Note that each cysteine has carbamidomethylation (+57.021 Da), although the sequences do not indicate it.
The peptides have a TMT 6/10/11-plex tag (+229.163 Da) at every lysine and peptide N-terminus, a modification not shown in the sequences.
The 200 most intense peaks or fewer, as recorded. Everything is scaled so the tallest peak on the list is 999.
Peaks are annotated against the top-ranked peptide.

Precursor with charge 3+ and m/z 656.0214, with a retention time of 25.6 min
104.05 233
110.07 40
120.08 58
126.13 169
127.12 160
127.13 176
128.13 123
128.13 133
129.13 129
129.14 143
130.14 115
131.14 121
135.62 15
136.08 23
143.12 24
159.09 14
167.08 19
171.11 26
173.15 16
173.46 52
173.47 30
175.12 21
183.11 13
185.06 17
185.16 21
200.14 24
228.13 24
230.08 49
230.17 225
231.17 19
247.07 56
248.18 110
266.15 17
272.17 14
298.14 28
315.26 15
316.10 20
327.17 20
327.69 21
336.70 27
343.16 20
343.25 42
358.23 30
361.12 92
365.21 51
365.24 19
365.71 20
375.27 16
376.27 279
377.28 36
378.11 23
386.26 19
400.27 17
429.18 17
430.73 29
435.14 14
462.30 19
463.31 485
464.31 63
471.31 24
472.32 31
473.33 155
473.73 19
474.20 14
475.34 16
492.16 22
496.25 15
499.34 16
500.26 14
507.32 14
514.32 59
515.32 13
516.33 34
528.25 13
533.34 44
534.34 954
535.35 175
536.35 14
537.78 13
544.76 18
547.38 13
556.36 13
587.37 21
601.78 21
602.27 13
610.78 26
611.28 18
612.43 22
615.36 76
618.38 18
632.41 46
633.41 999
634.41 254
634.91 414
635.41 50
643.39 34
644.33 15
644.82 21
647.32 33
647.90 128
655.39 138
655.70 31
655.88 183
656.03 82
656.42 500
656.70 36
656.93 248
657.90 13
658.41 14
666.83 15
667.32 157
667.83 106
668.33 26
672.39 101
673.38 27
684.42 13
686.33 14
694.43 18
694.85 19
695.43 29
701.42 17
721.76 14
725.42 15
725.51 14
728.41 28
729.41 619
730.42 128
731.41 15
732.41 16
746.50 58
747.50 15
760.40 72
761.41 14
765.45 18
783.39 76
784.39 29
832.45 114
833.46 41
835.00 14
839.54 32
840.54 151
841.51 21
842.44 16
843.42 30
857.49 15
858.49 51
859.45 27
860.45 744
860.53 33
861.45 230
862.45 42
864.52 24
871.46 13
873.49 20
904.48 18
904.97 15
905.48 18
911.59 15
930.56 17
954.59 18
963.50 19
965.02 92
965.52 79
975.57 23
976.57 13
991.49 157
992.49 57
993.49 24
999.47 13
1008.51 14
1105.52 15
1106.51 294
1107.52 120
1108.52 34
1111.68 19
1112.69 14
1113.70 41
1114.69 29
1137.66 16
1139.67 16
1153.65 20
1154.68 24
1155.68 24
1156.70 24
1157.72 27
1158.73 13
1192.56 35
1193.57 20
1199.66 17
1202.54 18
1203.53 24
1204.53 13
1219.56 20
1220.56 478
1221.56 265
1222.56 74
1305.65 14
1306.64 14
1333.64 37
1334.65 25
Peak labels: 376.27 y1 | 463.31 y2 | 534.34 y3 | 633.41 y4 | 746.50 y5 | 860.53 y6 | 975.57 y7 | 343.25 b1 | 400.27 b2 | 514.32 b3 | 615.36 b4 | 672.39 b5 | 729.41 b6 | 860.45 b7 | 991.49 b8 | 1106.51 b9 | 1220.56 b10 | 1333.64 b11 | 516.33 y3-H2O | 365.24 y5-NH3 2+ | 842.44 b7-H2O | 843.42 b7-NH3 | 1202.54 b10-H2O | 1203.53 b10-NH3 | 315.26 a1 | 587.37 a4 | 701.42 a6 | 832.45 a7 | 963.50 a8 | 1192.56 a10 | 1305.65 a11 | 143.12 internal VA-CO | 171.11 internal VA | 200.14 internal NI-CO | 228.13 internal NI | 230.08 internal DN | 247.07 internal MD | 343.16 internal DNI | 361.12 internal MDN | 378.11 internal MMD | 435.14 internal GMMD | 474.20 internal MDNI | 492.16 internal MMDN | 104.05 immonium M | 230.17 tag ion | 126.13 tag reporter | 127.12 tag reporter | 127.13 tag reporter | 128.13 tag reporter | 128.13 tag reporter | 129.13 tag reporter | 129.14 tag reporter | 130.14 tag reporter | 131.14 tag reporter | 231.17 tag ion isotope | 377.28 y1 isotope | 464.31 y2 isotope | 515.32 b3 isotope | 535.35 y3 isotope | 536.35 y3 2nd isotope | 634.41 y4 isotope | 635.41 y4 2nd isotope | 673.38 b5 isotope | 747.50 y5 isotope | 833.46 a7 isotope | 861.45 b7 isotope | 862.45 b7 2nd isotope | 976.57 y7 isotope | 992.49 b8 isotope | 993.49 b8 2nd isotope | 1107.52 b9 isotope | 1108.52 b9 2nd isotope | 1193.57 a10 isotope | 1204.53 b10-NH3 isotope | 1221.56 b10 isotope | 1222.56 b10 2nd isotope | 1306.64 a11 isotope | 1334.65 b11 isotope
Interpretation: IGNTGGMMDNIVASK
Conf.: high
Next best: nothing close
Modified residues: only the fixed ones
Chemical formula: C77[13C]8H146N20[15N]2O26S2
Calculated monoisotopic mass: 1965.0429 Da
Precursor mass error: -0.3 ppm
Share of listed intensity explained: 65%
Bonds covered: 14 of 14
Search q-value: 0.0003
Protein's organism: Chaetomium thermophilum
Precursor neutral mass: 1965.042 Da

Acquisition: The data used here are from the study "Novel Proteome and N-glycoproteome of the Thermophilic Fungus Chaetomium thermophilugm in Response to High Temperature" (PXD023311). The biological material was derived from Thermochaetoides thermophila. Experimental condition: strain: CGMCC 3.17990; material: mycelium; medium: CCM medium; time: 3 days growth; temperature: 30, 50 and 55 °C mixed in one TMT set; fraction: 13. Proteins were cut into peptides with trypsin. Note that the data were acquired on Q Exactive Plus with HCD fragmentation.